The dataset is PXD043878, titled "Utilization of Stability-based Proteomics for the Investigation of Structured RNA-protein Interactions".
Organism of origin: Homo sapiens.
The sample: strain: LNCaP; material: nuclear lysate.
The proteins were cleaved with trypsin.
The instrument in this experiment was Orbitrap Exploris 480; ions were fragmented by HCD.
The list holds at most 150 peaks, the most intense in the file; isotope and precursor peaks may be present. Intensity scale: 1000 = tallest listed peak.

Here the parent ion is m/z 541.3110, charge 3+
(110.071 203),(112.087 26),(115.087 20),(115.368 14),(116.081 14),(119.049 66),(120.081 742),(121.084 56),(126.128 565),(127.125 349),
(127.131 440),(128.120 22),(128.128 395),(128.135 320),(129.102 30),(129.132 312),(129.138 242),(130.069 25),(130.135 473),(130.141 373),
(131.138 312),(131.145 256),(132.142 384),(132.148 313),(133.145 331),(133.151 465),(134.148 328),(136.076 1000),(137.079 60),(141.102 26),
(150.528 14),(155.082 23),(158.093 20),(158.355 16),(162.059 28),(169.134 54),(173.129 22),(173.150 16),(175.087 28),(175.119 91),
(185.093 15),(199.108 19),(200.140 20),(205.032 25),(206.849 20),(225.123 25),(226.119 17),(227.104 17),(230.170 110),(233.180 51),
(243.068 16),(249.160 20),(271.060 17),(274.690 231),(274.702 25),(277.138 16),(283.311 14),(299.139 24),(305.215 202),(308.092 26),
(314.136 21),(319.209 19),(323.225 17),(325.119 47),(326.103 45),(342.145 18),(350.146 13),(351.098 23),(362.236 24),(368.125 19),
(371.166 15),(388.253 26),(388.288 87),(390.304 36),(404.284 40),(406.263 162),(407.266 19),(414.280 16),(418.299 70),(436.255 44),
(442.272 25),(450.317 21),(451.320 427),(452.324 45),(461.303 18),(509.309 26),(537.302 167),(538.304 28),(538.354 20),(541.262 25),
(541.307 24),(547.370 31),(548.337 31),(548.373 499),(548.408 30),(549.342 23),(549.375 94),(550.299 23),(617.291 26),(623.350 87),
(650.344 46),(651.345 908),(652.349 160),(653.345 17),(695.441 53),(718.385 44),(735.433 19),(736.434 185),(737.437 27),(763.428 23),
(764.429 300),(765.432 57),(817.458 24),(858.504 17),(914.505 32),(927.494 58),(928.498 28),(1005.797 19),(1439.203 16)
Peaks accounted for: 120.081 (F immonium), 121.084 (F immonium 13C), 126.128 (reporter ion), 127.125 (reporter ion), 127.131 (reporter ion), 128.128 (reporter ion), 128.135 (reporter ion), 129.132 (reporter ion), 129.138 (reporter ion), 130.135 (reporter ion), 130.141 (reporter ion), 131.138 (reporter ion), 131.145 (reporter ion), 132.142 (reporter ion), 132.148 (reporter ion), 133.145 (reporter ion), 133.151 (reporter ion), 134.148 (reporter ion), 136.076 (Y immonium), 137.079 (Y immonium 13C), 274.690 (y2^2+), 305.215 (cleaved tag), 406.263 (b1), 407.266 (b1 13C), 451.320 (y1), 452.324 (y1 13C), 509.309 (a2), 537.302 (b2), 538.304 (b2 13C), 548.373 (y2), 549.375 (y2 13C), 623.350 (a3), 651.345 (b3), 652.349 (b3 13C), 695.441 (y3), 736.434 (a4), 737.437 (a4 13C), 764.429 (b4), 765.432 (b4 13C), 858.504 (y4), 927.494 (b5), 928.498 (b5 13C)
Suggested sequence: [TMTpro]-TMNIYFPK[TMTpro] - very high
Modified residues: a TMTpro tag on the N-terminus and a TMTpro tag on K8
Elemental formula: C64[13C]14H122N12[15N]4O18S
Mass error: -5.1 ppm
Intensity explained: 83%
Bonds covered: 7 of 7
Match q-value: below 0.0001
From protein: Phospholipase A-2-activating protein (PLAA, Q9Y263)
Protein positions: 530-537
Residues whose order the peaks leave open: none